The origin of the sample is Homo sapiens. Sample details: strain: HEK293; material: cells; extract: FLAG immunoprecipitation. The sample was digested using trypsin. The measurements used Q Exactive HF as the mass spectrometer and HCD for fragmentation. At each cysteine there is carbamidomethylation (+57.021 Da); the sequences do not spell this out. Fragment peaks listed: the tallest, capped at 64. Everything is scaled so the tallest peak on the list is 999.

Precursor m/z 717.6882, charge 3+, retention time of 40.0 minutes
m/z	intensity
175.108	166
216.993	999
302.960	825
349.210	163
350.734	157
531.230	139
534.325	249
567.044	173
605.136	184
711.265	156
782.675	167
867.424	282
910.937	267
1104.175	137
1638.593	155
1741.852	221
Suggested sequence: TTKSPSDSGYSYETIGKTTK
Assignment confidence: possible, 60%
Assignments:
175.108	166	y3 2+
216.993	999	?
302.960	825	?
349.210	163	y3
350.734	157	?
531.230	139	?
534.325	249	y5
567.044	173	?
605.136	184	?
711.265	156	?
782.675	167	?
867.424	282	y16 2+
910.937	267	y17 2+
1104.175	137	?
1638.593	155	?
1741.852	221	?